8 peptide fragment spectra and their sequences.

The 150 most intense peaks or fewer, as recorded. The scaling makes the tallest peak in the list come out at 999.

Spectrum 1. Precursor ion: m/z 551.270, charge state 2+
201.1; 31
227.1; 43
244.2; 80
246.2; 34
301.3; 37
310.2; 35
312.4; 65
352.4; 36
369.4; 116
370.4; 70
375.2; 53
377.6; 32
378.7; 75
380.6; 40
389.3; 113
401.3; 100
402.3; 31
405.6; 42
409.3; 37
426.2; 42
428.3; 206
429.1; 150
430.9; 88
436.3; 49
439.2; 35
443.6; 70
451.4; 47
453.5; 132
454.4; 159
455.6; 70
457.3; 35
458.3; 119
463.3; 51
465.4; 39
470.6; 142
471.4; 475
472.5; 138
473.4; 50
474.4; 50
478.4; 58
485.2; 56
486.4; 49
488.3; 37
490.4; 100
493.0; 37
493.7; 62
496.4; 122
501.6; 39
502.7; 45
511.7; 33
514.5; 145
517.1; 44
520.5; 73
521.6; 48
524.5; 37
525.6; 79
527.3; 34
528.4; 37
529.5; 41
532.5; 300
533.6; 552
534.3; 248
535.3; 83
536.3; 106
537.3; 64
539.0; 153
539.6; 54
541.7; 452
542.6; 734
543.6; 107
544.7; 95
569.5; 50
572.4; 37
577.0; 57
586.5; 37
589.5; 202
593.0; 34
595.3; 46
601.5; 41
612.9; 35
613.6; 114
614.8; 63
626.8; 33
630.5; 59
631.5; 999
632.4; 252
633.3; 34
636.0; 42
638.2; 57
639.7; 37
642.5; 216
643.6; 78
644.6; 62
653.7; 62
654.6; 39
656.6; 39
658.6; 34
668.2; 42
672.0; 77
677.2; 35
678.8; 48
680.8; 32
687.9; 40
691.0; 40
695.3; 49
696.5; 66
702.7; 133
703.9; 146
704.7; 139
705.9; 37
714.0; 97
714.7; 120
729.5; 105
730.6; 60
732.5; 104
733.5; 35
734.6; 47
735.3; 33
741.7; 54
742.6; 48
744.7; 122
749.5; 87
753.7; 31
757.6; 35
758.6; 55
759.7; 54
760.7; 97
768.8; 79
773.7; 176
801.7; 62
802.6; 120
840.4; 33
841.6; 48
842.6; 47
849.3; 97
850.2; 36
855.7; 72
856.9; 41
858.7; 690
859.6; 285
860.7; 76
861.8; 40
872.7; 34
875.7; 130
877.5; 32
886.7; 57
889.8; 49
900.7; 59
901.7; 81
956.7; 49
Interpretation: DQGGLPSWNK - 0.99
Modified residues: none; Intensity explained: 30%; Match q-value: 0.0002
Labelled peaks: 534.3 is y4; 631.5 is y5; 744.7 is y6; 401.3 is y7(2+); 858.7 is y8; 244.2 is b2; 301.3 is b3; 471.4 is b5; 454.4 is b5-NH3; 542.6 is parent-H2O(2+); 472.5 is b5 iso1; 535.3 is y4 iso1; 632.4 is y5 iso1; 859.6 is y8 iso1

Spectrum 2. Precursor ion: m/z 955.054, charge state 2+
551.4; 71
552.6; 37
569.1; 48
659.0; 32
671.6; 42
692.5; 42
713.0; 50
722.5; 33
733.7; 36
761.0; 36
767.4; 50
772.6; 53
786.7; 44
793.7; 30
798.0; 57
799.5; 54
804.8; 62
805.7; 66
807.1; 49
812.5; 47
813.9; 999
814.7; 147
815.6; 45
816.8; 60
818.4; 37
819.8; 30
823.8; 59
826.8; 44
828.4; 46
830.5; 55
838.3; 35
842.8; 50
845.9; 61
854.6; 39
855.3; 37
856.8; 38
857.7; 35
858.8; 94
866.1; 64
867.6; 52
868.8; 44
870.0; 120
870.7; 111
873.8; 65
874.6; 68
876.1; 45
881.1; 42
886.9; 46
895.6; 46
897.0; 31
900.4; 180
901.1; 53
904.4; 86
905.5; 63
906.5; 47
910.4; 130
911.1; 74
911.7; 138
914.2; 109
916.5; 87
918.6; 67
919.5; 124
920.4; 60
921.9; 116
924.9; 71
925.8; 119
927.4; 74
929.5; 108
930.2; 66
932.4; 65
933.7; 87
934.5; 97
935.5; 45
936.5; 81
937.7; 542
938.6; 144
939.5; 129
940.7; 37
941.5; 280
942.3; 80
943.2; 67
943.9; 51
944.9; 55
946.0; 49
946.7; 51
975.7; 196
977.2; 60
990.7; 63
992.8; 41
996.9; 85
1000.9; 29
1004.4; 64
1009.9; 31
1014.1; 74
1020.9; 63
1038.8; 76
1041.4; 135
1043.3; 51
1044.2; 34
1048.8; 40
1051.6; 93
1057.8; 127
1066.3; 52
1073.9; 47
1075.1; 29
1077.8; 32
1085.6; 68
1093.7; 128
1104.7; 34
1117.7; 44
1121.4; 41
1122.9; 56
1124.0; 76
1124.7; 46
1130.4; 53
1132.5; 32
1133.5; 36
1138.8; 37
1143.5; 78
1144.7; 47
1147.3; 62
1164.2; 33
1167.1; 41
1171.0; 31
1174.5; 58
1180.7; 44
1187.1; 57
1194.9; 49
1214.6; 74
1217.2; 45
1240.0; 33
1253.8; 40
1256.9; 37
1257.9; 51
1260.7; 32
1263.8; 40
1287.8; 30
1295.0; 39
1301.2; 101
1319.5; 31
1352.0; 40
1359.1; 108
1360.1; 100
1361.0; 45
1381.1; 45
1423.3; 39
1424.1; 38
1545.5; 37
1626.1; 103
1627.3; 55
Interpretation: AVLPGITATEVADIANLLK - 0.90
Modified residues: none; Intensity explained: 14%; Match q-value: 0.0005
Labelled peaks: 1085.6 is y10; 1626.1 is y16; 813.9 is y16(2+); 870.0 is y17(2+); 919.5 is y18(2+); 551.4 is b6

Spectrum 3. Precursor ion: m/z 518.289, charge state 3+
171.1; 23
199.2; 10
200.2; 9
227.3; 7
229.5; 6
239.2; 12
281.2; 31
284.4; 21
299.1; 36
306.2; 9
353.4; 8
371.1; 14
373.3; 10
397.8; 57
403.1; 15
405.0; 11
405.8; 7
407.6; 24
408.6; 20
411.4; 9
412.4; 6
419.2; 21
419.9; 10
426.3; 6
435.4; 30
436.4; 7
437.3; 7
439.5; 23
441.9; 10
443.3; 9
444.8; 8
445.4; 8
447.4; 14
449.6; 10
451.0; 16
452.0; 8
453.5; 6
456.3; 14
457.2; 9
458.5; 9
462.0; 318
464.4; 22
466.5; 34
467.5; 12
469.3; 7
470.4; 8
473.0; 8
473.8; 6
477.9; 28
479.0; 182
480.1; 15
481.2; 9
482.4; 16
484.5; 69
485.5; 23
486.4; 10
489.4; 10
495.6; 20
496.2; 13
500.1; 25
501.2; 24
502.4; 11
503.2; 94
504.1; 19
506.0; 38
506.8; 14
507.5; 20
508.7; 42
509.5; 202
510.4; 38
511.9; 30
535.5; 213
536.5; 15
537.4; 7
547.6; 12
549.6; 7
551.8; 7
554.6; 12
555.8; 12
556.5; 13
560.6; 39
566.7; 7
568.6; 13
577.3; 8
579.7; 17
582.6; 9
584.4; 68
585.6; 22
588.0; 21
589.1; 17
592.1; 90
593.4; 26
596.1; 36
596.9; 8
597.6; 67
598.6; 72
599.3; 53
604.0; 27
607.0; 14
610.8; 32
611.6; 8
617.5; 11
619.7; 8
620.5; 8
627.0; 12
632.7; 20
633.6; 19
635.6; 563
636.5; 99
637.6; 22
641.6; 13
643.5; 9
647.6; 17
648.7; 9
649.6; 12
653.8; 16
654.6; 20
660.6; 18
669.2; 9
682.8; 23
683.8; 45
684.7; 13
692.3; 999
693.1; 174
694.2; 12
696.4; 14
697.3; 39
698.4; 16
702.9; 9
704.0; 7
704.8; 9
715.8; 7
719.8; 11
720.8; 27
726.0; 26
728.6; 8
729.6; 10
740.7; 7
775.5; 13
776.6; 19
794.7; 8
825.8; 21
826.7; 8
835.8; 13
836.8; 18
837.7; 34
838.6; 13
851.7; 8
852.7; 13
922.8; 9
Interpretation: GIISLLGQNHFPEK - 0.98
Modified residues: none; Intensity explained: 48%; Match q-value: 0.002
Labelled peaks: 479.0 is y8(2+); 535.5 is y9(2+); 592.1 is y10(2+); 635.6 is y11(2+); 692.3 is y12(2+); 462.0 is y12(3+); 171.1 is b2; 284.4 is b3; 597.6 is b6; 503.2 is y4-NH3; 504.1 is y4-NH3 iso1

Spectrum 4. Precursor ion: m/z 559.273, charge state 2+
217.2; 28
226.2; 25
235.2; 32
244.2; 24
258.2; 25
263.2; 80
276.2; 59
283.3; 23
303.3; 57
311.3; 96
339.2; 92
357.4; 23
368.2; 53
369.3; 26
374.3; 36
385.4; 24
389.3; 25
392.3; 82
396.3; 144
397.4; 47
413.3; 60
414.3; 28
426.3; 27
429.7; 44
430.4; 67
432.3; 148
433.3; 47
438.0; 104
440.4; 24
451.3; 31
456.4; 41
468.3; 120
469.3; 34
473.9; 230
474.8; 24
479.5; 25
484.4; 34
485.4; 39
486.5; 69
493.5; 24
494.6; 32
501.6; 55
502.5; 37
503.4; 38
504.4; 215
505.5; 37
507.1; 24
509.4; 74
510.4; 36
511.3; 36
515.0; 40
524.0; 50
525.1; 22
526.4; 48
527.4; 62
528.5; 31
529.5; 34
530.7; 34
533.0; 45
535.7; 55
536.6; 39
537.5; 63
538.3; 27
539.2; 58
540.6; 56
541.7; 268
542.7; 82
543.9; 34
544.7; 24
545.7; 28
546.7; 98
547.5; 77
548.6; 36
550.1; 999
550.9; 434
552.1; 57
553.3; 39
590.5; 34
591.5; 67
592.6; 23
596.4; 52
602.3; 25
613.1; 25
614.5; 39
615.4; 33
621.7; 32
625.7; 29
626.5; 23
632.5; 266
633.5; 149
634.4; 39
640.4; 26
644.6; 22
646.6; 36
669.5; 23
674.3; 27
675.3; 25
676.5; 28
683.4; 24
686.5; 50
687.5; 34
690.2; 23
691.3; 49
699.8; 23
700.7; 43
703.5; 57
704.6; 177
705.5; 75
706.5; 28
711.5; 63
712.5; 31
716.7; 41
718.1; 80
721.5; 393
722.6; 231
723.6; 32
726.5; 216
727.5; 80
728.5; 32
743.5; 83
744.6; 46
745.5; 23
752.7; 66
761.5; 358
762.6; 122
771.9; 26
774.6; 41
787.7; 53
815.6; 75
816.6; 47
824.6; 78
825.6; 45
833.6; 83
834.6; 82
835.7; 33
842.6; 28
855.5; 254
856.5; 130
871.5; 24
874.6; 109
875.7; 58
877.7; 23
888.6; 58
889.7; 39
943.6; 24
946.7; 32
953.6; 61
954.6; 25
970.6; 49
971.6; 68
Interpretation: ENIEQDIEK - 0.98
Modified residues: none; Intensity explained: 25%; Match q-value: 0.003
Labelled peaks: 389.3 is y3; 504.4 is y4; 632.5 is y5; 761.5 is y6; 874.6 is y7; 438.0 is y7(2+); 244.2 is b2; 357.4 is b3; 842.6 is b7; 743.5 is y6-H2O; 226.2 is b2-H2O; 339.2 is b3-H2O; 468.3 is b4-H2O; 550.1 is parent-H2O(2+); 505.5 is y4 iso1; 762.6 is y6 iso1; 875.7 is y7 iso1

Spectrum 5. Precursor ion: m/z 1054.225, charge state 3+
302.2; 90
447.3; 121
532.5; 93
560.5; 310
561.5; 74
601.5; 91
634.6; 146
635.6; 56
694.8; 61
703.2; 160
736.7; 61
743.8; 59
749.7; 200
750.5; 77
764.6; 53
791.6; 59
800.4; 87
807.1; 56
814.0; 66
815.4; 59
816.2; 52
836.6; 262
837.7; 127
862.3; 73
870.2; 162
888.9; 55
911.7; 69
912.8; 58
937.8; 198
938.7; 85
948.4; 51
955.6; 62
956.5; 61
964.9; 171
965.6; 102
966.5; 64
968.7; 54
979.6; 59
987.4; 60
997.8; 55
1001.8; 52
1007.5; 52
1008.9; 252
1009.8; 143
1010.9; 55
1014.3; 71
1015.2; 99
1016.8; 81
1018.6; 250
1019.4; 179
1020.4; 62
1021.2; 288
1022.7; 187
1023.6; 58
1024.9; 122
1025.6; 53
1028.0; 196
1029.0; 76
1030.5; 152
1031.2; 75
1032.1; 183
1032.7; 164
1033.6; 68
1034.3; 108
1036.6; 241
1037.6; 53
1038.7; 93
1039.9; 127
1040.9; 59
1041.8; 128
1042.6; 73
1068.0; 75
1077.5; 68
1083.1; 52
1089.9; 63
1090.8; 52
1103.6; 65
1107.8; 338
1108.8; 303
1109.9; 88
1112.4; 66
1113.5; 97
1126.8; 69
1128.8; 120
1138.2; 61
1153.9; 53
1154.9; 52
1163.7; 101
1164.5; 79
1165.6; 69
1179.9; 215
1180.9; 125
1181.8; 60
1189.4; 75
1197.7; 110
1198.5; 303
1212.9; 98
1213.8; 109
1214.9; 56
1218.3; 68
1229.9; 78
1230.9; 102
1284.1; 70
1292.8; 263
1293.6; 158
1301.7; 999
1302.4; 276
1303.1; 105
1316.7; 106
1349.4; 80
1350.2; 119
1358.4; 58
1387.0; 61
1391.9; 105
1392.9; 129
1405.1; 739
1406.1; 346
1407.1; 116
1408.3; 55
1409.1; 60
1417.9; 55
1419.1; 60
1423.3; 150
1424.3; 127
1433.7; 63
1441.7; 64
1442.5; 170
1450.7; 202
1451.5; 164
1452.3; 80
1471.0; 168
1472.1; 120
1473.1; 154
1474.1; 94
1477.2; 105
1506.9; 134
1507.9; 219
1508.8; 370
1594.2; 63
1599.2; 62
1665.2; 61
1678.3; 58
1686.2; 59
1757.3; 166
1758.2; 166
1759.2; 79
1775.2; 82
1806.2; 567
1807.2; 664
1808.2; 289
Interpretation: FDAILPPGTGAIM[Oxidation]AVGASAPTVVATSDGLFGIK - 0.90
Modified residues: oxidation on M13; Intensity explained: 26%; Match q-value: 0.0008
Labelled peaks: 634.6 is y6; 749.7 is y7; 836.6 is y8; 937.8 is y9; 1008.9 is y10; 1107.8 is y11; 1405.1 is y14; 703.2 is y14(2+); 560.5 is b5; 1153.9 is b12; 1471.0 is b15; 800.4 is b17(2+); 1686.2 is b18; 1028.0 is b22(2+); 1349.4 is b29(2+); 1089.9 is y11-H2O; 1387.0 is y14-H2O; 1022.7 is b11-H2O; 870.2 is b19-H2O(2+); 1442.5 is b31-H2O(2+); 532.5 is a5; 561.5 is b5 iso1; 635.6 is y6 iso1; 750.5 is y7 iso1; 837.7 is y8 iso1; 938.7 is y9 iso1; 1009.8 is y10 iso1; 1023.6 is b11-H2O iso1; 1406.1 is y14 iso1; 1472.1 is b15 iso1

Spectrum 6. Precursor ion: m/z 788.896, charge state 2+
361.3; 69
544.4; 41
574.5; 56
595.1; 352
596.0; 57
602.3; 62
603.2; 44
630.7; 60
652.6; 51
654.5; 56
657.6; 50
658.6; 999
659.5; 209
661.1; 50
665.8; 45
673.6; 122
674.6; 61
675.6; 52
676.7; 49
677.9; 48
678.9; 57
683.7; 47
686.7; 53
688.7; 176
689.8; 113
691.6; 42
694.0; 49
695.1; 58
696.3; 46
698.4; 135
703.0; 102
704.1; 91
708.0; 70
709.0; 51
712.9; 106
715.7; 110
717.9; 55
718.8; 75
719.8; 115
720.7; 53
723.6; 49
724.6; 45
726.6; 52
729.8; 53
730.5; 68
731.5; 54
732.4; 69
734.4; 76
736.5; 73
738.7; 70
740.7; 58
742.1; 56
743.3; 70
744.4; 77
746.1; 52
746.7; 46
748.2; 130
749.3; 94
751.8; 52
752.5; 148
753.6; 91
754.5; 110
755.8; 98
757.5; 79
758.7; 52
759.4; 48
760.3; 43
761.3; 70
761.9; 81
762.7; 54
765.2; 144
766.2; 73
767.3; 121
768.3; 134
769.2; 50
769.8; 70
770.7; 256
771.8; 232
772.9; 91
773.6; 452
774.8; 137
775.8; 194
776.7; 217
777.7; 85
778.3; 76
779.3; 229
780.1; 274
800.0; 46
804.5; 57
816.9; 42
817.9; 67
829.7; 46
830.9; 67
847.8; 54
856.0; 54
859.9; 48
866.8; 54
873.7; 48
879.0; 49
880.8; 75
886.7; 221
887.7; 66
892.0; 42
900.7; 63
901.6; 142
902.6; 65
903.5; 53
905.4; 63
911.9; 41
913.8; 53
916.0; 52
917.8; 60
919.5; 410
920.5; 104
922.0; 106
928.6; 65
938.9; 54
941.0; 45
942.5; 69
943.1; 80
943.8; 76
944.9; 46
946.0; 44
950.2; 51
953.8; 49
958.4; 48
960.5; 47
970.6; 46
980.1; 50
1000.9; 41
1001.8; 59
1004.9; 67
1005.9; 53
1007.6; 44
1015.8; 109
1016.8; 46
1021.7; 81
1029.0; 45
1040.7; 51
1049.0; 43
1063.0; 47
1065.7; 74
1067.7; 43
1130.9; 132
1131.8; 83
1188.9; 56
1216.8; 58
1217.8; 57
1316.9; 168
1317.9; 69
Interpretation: FLGEDELDPSIVSR - 0.99
Modified residues: none; Intensity explained: 31%; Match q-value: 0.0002
Labelled peaks: 361.3 is y3; 658.6 is y6; 773.6 is y7; 886.7 is y8; 1015.8 is y9; 1130.9 is y10; 1316.9 is y12; 715.7 is y13(2+); 691.6 is b6; 804.5 is b7; 919.5 is b8; 1216.8 is b11; 673.6 is b6-H2O; 901.6 is b8-H2O; 780.1 is parent-H2O(2+); 659.5 is y6 iso1; 674.6 is b6-H2O iso1; 774.8 is y7 iso1; 887.7 is y8 iso1; 902.6 is b8-H2O iso1; 920.5 is b8 iso1; 1131.8 is y10 iso1; 1317.9 is y12 iso1

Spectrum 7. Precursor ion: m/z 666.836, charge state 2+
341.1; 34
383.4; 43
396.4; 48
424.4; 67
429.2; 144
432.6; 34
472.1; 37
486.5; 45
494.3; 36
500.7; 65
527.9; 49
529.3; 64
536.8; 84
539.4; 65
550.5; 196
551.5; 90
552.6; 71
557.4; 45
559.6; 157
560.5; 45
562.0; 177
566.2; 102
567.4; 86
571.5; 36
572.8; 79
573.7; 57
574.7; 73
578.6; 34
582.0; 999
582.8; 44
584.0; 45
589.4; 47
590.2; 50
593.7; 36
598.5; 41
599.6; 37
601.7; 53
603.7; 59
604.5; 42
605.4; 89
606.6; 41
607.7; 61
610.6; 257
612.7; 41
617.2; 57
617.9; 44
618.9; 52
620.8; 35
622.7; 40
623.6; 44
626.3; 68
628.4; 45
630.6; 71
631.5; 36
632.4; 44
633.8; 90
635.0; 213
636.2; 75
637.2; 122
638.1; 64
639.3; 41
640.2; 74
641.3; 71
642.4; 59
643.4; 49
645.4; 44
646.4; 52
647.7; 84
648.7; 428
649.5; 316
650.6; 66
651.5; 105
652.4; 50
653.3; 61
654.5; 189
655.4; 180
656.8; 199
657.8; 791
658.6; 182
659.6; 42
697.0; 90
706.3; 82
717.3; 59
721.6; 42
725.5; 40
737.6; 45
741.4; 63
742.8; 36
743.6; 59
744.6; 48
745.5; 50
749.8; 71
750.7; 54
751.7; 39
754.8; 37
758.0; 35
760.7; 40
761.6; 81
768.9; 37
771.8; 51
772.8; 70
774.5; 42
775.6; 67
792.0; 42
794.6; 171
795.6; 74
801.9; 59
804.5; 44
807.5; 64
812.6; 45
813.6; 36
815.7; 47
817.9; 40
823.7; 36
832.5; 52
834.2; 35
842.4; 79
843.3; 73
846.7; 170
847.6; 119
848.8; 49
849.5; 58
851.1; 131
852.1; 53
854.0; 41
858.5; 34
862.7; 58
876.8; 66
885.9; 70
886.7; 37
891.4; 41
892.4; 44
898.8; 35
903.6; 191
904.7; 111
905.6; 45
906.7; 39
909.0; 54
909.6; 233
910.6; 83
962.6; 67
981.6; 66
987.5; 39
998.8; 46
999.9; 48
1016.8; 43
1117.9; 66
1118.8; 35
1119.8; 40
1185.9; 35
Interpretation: LGPGVDGWGM[Oxidation]SLK - 0.95
Modified residues: oxidation on M10; Intensity explained: 22%; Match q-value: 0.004
Labelled peaks: 494.3 is y4; 794.6 is y7; 909.6 is y8; 582.0 is y11(2+); 610.6 is y12(2+); 424.4 is b5; 539.4 is b6; 657.8 is parent-H2O(2+); 795.6 is y7 iso1; 910.6 is y8 iso1

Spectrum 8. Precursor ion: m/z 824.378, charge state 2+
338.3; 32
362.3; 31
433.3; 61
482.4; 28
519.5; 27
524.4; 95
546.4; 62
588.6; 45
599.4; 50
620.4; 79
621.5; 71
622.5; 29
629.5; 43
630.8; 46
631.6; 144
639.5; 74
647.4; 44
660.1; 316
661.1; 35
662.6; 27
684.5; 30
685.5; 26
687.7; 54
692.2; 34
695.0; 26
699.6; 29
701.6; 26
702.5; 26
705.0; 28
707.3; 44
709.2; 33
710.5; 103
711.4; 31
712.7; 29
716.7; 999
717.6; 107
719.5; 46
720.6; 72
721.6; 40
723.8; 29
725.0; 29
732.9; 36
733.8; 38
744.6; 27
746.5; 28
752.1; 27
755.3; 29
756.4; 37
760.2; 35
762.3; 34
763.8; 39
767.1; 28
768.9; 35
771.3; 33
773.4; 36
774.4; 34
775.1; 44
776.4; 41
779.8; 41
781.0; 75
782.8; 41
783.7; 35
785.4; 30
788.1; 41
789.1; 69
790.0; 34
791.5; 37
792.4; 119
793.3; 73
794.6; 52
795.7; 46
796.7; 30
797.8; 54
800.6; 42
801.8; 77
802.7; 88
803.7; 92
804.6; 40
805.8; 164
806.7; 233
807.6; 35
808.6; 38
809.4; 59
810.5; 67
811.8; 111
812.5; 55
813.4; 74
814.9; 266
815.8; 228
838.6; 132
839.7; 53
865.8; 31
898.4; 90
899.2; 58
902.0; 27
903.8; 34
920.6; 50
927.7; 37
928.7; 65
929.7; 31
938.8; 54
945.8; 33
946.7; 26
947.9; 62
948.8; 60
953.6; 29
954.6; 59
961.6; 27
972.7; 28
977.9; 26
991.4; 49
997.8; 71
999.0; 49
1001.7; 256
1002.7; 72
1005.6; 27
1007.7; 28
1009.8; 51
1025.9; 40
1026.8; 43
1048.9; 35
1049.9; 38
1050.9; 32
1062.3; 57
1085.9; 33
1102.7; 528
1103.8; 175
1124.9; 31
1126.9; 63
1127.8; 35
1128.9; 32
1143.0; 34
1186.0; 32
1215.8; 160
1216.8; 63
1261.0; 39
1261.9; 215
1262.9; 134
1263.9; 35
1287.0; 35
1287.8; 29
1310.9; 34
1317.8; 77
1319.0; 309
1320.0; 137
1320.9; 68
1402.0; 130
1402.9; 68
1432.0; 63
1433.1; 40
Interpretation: VM[Oxidation]DALTYQADWYR - 0.99
Modified residues: oxidation on M2; Intensity explained: 22%; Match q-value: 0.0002
Labelled peaks: 338.3 is y2; 524.4 is y3; 639.5 is y4; 710.5 is y5; 838.6 is y6; 1001.7 is y7; 1102.7 is y8; 1215.8 is y9; 1402.0 is y11; 362.3 is b3; 433.3 is b4; 546.4 is b5; 647.4 is b6; 810.5 is b7; 629.5 is b6-H2O; 920.6 is b8-H2O; 711.4 is y5 iso1; 839.7 is y6 iso1; 1002.7 is y7 iso1; 1103.8 is y8 iso1; 1216.8 is y9 iso1; 1402.9 is y11 iso1

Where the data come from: Organism: Selaginella moellendorffii. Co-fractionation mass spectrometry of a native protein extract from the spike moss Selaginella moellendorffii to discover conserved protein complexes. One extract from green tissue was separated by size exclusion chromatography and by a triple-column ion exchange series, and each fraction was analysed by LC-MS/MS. The digest was prepared with trypsin. Acquisition was done on Orbitrap Fusion Lumos. Low-resolution MS/MS; allow 0.5 m/z on fragment masses.